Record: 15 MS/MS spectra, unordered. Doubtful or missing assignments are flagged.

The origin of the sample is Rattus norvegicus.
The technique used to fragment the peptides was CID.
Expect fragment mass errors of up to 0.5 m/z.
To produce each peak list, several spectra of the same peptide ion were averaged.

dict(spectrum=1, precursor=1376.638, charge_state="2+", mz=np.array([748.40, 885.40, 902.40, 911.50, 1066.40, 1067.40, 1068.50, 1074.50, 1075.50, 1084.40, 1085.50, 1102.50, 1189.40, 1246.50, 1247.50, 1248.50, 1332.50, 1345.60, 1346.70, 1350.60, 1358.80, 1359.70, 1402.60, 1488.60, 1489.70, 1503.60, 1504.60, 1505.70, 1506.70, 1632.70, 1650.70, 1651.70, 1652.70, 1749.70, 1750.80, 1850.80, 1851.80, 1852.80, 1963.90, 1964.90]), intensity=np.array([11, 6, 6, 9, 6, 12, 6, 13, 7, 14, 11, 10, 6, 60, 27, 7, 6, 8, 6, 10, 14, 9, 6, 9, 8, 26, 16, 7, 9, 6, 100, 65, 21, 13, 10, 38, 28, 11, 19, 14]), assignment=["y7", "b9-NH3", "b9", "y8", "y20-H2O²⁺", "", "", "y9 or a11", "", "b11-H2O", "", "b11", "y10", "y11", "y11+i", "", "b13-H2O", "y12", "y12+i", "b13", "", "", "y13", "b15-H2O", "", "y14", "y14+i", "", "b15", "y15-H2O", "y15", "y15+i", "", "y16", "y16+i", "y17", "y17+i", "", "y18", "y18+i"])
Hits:
- NASTDNSVITVFTGVGDYYSSGNDLR (99%)
Matched intensity: 83%
Residues the ladder does not order: N1-V8, D17-Y18, S20-R26

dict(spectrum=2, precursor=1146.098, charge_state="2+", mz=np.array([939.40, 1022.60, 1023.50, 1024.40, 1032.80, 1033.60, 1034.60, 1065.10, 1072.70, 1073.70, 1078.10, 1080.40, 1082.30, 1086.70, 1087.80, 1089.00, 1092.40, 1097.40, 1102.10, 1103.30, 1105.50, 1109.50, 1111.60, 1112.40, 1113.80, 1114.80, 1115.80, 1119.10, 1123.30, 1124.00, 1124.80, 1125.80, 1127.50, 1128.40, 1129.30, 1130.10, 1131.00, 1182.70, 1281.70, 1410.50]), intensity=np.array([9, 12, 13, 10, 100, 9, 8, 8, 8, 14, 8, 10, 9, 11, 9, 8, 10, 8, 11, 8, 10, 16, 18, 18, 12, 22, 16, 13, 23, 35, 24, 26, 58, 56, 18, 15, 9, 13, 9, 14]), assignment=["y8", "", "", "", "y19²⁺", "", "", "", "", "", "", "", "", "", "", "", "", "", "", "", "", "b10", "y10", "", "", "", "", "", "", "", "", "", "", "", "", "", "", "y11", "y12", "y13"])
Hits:
- NLPDINTLEVAGDIQLTHVQT (90%)
Matched intensity: 25%
Residues the ladder does not order: N1-L2, P3-L8, G12-D13, I14-T21

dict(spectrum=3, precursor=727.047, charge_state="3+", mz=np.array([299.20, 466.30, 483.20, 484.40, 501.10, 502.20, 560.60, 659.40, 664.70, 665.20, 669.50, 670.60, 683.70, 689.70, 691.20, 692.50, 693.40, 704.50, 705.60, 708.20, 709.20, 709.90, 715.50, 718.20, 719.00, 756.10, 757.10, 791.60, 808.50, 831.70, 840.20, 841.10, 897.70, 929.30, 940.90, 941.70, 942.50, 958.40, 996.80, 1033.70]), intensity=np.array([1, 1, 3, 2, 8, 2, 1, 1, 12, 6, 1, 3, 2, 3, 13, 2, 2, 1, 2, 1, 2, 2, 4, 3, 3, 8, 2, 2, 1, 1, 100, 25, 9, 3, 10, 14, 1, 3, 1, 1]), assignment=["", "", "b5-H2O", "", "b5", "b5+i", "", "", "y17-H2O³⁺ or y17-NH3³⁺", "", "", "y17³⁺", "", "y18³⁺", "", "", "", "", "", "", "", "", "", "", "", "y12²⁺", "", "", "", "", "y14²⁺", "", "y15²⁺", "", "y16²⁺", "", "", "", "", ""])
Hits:
- LGQSDPAPLQHQVDVYQKR (90%)
Matched intensity: 60%
Residues the ladder does not order: P6-A7, P8-R19

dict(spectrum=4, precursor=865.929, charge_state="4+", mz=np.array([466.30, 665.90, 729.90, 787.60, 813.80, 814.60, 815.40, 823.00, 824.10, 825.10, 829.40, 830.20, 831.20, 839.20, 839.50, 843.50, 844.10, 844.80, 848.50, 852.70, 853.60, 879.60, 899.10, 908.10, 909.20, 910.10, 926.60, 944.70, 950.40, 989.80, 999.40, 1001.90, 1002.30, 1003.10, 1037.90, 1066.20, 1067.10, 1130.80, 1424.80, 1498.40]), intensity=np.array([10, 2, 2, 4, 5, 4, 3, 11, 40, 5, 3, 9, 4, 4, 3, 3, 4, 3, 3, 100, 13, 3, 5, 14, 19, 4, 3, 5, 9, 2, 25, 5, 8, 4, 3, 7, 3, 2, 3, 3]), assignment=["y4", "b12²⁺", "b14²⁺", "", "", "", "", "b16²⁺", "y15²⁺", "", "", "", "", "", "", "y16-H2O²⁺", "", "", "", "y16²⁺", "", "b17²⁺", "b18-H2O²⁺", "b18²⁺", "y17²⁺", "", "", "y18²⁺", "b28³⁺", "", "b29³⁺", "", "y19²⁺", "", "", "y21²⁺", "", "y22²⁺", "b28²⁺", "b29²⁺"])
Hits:
- KGATLIC[Carbamidomethyl]AWAEEGADALGPDGQLLHSDAFPPPR (90%)
Matched intensity: 75%
Residues the ladder does not order: K1-E11, G13-A14, P19-A28, P30-R33

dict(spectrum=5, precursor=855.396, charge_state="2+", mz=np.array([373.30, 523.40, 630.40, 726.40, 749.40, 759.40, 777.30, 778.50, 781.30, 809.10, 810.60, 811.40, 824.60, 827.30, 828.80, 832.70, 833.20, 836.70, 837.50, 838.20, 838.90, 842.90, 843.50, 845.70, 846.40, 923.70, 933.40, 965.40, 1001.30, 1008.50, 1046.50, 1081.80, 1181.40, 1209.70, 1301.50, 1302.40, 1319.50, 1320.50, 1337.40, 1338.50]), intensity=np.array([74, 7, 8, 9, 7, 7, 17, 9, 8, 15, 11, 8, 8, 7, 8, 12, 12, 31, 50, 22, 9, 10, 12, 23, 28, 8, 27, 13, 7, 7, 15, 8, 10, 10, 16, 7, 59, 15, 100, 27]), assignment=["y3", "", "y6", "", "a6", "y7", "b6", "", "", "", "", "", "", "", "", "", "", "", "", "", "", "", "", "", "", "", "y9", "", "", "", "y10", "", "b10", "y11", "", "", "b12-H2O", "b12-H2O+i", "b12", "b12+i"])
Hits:
- GPWC[Carbamidomethyl]YISSETGVPEK (99%)
Matched intensity: 51%
Residues the ladder does not order: G1-C4, G11-V12, P13-K15

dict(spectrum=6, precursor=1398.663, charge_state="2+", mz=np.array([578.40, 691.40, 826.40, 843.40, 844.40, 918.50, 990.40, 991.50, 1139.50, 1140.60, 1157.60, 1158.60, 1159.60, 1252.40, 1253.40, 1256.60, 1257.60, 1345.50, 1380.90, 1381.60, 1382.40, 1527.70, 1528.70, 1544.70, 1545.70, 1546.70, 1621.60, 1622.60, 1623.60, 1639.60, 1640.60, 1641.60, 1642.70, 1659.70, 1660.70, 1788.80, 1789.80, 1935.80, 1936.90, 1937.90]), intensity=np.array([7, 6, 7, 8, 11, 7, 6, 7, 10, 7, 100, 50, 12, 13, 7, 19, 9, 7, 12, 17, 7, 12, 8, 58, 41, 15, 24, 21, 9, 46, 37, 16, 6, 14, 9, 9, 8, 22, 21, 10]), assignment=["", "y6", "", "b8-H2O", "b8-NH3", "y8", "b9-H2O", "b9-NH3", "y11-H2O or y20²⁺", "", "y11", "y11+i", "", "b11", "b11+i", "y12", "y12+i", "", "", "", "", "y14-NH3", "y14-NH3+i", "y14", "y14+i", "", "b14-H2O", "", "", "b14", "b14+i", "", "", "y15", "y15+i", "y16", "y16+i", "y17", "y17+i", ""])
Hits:
- GSNTC[Carbamidomethyl]ELVFEDC[Carbamidomethyl]KVPAANILSQESK (90%)
Matched intensity: 79%
Residues the ladder does not order: G1-V8, C12-K13, P15-A17, N18-I19, L20-K25

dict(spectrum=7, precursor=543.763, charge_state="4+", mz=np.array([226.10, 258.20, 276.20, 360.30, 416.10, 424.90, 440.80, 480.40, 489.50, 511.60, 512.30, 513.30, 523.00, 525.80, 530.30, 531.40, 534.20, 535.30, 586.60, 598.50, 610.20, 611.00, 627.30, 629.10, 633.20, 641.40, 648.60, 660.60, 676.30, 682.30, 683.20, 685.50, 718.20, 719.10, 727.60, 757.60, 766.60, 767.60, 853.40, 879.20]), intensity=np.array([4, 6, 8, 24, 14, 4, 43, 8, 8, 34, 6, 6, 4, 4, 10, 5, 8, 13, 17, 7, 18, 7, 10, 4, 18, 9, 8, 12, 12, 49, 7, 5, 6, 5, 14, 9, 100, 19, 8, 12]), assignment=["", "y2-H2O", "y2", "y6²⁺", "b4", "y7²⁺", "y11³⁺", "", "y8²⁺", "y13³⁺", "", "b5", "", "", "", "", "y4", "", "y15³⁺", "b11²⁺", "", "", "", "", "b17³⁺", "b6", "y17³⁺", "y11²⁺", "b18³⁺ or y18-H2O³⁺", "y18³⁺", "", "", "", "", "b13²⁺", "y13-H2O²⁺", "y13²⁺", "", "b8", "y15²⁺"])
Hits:
- KTDAPQPDVKDEEGKEEEK (99%)
Matched intensity: 76%
Residues the ladder does not order: D3-A4, P7-D8, V9-D11, G14-K15, E18-K19

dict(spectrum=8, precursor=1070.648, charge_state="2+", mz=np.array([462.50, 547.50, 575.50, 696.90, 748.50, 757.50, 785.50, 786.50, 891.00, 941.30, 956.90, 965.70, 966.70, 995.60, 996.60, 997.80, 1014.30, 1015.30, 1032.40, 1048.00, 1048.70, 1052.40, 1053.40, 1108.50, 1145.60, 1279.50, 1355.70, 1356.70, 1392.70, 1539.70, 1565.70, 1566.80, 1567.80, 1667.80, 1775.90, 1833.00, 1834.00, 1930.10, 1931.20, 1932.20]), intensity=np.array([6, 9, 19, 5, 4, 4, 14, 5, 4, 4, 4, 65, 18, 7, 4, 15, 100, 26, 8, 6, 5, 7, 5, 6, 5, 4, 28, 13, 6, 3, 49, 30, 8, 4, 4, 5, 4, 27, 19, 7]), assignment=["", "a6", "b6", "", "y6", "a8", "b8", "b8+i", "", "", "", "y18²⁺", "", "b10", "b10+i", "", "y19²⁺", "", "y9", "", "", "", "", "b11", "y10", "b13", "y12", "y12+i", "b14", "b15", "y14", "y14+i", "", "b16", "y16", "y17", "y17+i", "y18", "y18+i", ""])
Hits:
- LPPGPIPLPIIGNIFQLNVK (99%)
Matched intensity: 79%
Residues the ladder does not order: P5-I6, P7-L8, P9-I10, G12-N13, L17-K20

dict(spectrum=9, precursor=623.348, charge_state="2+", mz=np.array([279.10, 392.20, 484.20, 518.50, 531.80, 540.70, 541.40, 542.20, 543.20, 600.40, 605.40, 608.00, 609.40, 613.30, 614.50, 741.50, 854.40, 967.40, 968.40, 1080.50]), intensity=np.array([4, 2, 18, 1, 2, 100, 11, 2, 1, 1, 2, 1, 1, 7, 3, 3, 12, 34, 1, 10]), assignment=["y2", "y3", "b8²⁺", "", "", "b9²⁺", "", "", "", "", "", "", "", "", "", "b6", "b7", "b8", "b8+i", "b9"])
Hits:
- HLDFLDILLF (90%)
Matched intensity: 85%
Residues the ladder does not order: H1-D6

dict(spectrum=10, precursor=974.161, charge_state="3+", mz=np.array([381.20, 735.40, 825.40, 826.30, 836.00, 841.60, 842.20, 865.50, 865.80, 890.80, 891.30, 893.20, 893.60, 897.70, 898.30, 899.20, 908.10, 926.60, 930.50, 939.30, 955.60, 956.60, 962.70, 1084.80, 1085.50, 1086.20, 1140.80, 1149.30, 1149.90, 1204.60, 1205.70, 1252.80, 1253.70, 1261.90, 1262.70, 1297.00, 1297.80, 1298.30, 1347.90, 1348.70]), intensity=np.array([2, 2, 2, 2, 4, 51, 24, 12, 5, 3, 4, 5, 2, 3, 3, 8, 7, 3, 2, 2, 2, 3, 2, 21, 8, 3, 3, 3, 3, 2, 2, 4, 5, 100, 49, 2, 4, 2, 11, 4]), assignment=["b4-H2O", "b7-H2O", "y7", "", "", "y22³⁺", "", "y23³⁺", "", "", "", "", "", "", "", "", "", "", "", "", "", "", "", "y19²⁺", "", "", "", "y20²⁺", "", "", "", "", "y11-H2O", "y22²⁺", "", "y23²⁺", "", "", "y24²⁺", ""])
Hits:
- ILTAPQEPNAQEIEDIYGLNGQIEHK (60%)

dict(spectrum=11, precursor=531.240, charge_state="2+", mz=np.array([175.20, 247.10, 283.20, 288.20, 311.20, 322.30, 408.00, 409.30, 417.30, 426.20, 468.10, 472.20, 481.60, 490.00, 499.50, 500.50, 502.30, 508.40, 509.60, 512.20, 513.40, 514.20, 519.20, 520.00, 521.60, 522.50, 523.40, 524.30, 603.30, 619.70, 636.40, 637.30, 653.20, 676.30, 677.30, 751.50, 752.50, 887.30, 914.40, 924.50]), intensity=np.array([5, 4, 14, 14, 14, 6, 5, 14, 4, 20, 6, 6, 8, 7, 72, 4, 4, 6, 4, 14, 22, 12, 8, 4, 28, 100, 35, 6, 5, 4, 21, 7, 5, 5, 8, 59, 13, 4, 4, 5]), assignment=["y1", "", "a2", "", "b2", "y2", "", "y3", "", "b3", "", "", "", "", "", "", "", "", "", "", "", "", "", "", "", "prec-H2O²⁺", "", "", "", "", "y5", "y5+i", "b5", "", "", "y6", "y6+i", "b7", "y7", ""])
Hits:
- M[Oxidation]YDINSFR (99%)
Matched intensity: 49%
Residues the ladder does not order: I4-N5

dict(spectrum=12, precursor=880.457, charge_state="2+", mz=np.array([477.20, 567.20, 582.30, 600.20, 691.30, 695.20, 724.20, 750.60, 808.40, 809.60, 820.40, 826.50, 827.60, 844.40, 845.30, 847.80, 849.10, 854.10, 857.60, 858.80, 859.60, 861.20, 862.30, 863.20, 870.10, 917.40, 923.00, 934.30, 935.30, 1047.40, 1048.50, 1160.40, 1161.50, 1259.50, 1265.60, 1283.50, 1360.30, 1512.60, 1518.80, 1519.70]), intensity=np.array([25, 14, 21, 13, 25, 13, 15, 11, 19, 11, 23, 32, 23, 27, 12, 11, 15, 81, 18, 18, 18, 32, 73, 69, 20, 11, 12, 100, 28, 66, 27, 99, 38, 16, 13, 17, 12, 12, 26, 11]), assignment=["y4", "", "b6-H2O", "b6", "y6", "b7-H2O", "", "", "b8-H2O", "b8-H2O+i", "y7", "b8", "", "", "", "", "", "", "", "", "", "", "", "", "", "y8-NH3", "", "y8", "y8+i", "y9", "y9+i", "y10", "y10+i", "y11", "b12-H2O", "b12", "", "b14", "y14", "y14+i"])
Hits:
- IQSATVLLNEDVNDTK (99%)
Matched intensity: 57%
Residues the ladder does not order: I1-Q2, S3-T5, D11-V12, N13-D14, T15-K16

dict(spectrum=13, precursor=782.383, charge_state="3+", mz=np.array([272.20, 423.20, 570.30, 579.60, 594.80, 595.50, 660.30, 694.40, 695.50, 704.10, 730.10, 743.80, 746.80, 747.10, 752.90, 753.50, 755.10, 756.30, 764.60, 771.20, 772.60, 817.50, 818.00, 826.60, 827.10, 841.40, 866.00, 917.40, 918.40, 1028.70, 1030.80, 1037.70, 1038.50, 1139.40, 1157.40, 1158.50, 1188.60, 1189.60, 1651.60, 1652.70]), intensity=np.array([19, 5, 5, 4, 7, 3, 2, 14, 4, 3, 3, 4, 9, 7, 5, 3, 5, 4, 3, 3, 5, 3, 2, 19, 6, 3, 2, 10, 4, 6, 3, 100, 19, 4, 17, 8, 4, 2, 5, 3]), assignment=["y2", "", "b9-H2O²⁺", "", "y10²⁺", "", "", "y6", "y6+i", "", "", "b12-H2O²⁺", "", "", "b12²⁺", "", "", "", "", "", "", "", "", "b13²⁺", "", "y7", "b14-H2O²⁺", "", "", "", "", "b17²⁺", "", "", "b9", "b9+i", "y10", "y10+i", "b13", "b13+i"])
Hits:
- LQYYHEHSVPSYFPPLDPR (90%)
Matched intensity: 65%
Residues the ladder does not order: L1-V9, P10-Y12, P14-D17, P18-R19

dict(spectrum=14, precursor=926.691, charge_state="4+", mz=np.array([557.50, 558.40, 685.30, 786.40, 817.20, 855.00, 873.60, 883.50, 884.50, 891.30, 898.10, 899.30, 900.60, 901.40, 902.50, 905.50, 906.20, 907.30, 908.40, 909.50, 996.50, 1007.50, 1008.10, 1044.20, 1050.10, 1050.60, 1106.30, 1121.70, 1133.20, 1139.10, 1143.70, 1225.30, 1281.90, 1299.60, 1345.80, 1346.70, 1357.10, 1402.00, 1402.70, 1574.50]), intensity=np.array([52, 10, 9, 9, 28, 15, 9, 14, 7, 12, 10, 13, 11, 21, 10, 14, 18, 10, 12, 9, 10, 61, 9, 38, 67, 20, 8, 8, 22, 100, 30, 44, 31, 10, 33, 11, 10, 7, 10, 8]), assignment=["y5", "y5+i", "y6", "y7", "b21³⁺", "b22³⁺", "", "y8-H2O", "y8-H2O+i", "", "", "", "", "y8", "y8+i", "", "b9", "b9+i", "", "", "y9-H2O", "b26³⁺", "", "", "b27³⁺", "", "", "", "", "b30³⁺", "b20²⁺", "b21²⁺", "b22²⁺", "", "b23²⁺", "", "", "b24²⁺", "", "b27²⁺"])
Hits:
- HGNPNSEGLPYWPVLDHDEQYLQLDTQPAVDR (90%)
Matched intensity: 71%
Residues the ladder does not order: H1-L9, P10-Q20, P28-V30, D31-R32

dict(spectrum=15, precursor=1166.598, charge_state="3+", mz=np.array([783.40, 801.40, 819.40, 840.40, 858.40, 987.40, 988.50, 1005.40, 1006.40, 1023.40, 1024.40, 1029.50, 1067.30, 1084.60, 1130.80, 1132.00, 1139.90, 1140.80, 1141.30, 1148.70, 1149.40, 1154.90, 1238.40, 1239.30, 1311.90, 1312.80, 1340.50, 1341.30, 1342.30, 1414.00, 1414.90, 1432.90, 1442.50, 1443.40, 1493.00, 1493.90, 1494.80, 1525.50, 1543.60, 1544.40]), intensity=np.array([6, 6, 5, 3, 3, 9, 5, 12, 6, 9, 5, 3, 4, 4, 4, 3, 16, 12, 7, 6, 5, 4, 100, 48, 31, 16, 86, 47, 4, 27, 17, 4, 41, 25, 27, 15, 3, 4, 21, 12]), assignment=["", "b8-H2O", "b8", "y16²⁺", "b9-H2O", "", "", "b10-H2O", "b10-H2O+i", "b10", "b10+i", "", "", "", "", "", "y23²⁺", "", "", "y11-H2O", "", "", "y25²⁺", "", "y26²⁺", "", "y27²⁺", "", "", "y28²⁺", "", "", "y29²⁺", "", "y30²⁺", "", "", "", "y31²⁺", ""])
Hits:
- LDALTTGFGFPVGAATLADEVGIDVAQHVAEDLGK (90%)
Matched intensity: 61%
Residues the ladder does not order: L1-L4, P11-V12, G13-D19, E20-K35